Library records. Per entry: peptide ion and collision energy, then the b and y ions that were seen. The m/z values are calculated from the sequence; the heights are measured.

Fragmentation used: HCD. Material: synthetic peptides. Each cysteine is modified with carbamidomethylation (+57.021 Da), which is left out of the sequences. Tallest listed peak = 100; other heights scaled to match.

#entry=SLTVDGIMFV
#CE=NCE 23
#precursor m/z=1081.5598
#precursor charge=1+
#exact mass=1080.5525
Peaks
265.155 (12) = y2
302.171 (6) = b3
396.195 (20) = y3
401.239 (4) = b4
516.266 (22) = b5
566.301 (12) = y5
573.288 (32) = b6
681.328 (25) = y6
686.372 (100) = b7
780.396 (16) = y7
817.412 (71) = b8
881.444 (17) = y8
964.481 (59) = b9
END

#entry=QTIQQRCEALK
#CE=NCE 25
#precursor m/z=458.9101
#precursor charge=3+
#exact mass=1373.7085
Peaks
147.113 (18) = y1
230.114 (2) = b2
260.197 (4) = y2
331.234 (4) = y3
343.198 (4) = b3
388.708 (18) = y6++
452.737 (60) = y7++
460.277 (2) = y4
516.766 (100) = y8++
573.308 (49) = y9++
614.809 (7) = b10++
620.307 (4) = y5
623.832 (22) = y10++
END

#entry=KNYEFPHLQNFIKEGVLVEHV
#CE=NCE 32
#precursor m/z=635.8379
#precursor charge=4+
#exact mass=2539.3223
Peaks
118.086 (8) = y1
136.074 (14) = imm(Y)
255.145 (100) = y2
384.188 (47) = y3
406.208 (6) = b3
458.719 (42) = b7++
483.256 (36) = y4
505.287 (19) = y9++
515.261 (14) = b8++
535.251 (14) = b4
579.291 (25) = b9++
587.993 (17) = y15+++
596.340 (64) = y5
596.974 (28) = b14+++
615.981 (8) = b15+++
620.344 (17) = y16+++
635.364 (11) = y11++
649.004 (8) = b16+++
669.367 (14) = y17+++
682.320 (25) = b5
686.698 (11) = b17+++
692.385 (17) = y12++
695.409 (6) = y6
709.846 (86) = b11++
719.721 (8) = b18+++
752.430 (67) = y7
756.414 (19) = y13++
762.735 (19) = b19+++
766.388 (56) = b12++
766.735 (22) = y19+++
779.372 (14) = b6
804.750 (39) = y20+++
808.422 (17) = b20+++
812.956 (22) = y14++
830.436 (11) = b13++
881.473 (64) = y8
894.957 (8) = b14++
916.431 (11) = b7
930.012 (36) = y16++
1003.547 (11) = y17++
1009.568 (33) = y9
1029.515 (14) = b8
1068.068 (8) = y18++
END